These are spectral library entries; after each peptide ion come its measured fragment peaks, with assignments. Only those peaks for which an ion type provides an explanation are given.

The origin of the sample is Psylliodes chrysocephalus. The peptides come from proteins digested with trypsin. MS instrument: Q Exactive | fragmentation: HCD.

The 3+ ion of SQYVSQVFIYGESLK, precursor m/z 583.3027
* (129.102,60) [y_1-H2O]
* (130.086,23) [y_1-NH3]
* (136.076,100) [immonium Y]
* (147.113,49) [y_1]
* (216.097,34) [b_2]
* (260.197,34) [y_2]
* (347.227,15) [y_3]
* (379.159,15) [b_3]
* (478.228,17) [b_4]
* (488.283,20) [internal-QVFI]
* (533.297,29) [y_5]
* (676.358,13) [y_12-H2O^2]
* (696.357,72) [y_6]
* (792.384,17) [b_7]
* (809.449,43) [y_7]
* (956.505,32) [y_8]
How sure: high, 99%

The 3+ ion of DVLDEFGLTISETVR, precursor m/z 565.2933
* (120.081,18) [immonium F]
* (158.092,2) [y_1-NH3]
* (173.127,6) [internal-IS-CO]
* (175.119,14) [y_1]
* (183.113,3) [internal-IS-H2O]
* (187.108,94) [a_2]
* (187.143,18) [internal-LT-CO]
* (189.086,2) [internal-SE-CO]
* (197.128,2) [internal-LT-H2O]
* (201.123,8) [internal-IS]
* (215.103,34) [b_2]
* (215.139,8) [internal-LT]
* (216.103,2) [b_2+i]
* (217.080,10) [internal-SE]
* (229.118,12) [internal-LD]
* (245.076,15) [internal-DE]
* (274.188,2) [y_2]
* (328.185,3) [b_3]
* (358.162,12) [internal-LDE]
* (375.235,18) [y_3]
* (392.143,3) [internal-DEF]
* (443.217,2) [b_4]
* (449.166,6) [internal-DEFG]
* (504.275,21) [y_4]
* (572.254,3) [b_5]
* (573.299,3) [y_5-H2O]
* (591.310,100) [y_5]
* (675.332,6) [y_12-NH3^2]
* (704.393,40) [y_6]
* (776.354,9) [b_7]
* (805.442,35) [y_7]
* (957.531,6) [y_9-H2O]
* (975.542,15) [y_9]
* (1122.612,3) [y_10]
How sure: high, 99%

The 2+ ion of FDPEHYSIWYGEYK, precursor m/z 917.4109
* (129.102,19) [y_1-H2O]
* (130.087,11) [y_1-NH3]
* (136.076,29) [immonium Y]
* (147.113,18) [y_1]
* (199.107,7) [internal-PE-CO]
* (227.103,15) [internal-PE]
* (235.107,8) [a_2]
* (292.164,7) [y_2-H2O]
* (301.128,9) [internal-HY]
* (310.176,50) [y_2]
* (350.133,9) [internal-YGE]
* (364.161,21) [internal-PEH]
* (496.239,24) [y_4]
* (527.223,9) [internal-PEHY]
* (598.262,8) [a_5]
* (626.253,15) [b_5]
* (659.305,22) [y_5]
* (673.313,47) [y_10^2]
* (777.353,8) [y_12-H2O^2]
* (777.857,11) [y_12-NH3^2]
* (786.362,100) [y_12^2]
* (789.321,12) [b_6]
* (843.875,12) [y_13^2]
* (845.381,25) [y_6]
* (876.352,7) [b_7]
* (958.474,10) [y_7]
* (971.420,7) [b_8-H2O]
* (989.435,7) [b_8]
* (1045.500,38) [y_8]
* (1175.511,7) [b_9]
* (1208.562,41) [y_9]
* (1345.619,20) [y_10]
* (1524.630,8) [b_12]
How sure: high, 99%

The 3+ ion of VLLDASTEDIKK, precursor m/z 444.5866
* (129.102,30) [y_1-H2O]
* (130.087,11) [y_1-NH3]
* (147.113,25) [y_1]
* (185.165,100) [a_2]
* (213.160,41) [b_2]
* (275.207,11) [y_2]
* (300.154,8) [internal-LDA]
* (342.202,3) [internal-LLD]
* (388.291,9) [y_3]
* (433.156,3) [internal-STED]
* (446.243,15) [y_8^2]
* (503.316,8) [y_4]
* (503.755,19) [y_9^2]
* (560.296,19) [y_10^2]
* (616.838,4) [y_11^2]
* (632.360,10) [y_5]
* (733.414,16) [y_6]
* (820.441,25) [y_7]
* (891.477,26) [y_8]
* (1006.503,30) [y_9]
How sure: high, 99%

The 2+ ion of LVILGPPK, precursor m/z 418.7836
* (70.066,11) [immonium P]
* (72.081,43) [immonium V]
* (84.081,4) [immonium K-NH3]
* (86.097,100) [immonium L/I]
* (127.087,32) [internal-GP-CO]
* (129.102,7) [y_1-H2O]
* (130.087,3) [y_1-NH3]
* (147.113,9) [y_1]
* (155.082,6) [internal-GP]
* (185.165,91) [a_2]
* (199.180,8) [internal-IL-CO]
* (213.160,51) [b_2]
* (227.176,4) [internal-IL]
* (244.165,5) [y_2]
* (312.706,3) [y_6^2]
* (323.207,2) [y_3-H2O]
* (326.243,6) [b_3]
* (341.218,20) [y_3]
* (398.239,34) [y_4]
* (511.323,18) [y_5]
* (624.408,33) [y_6]
* (723.475,4) [y_7]
How sure: high, 99%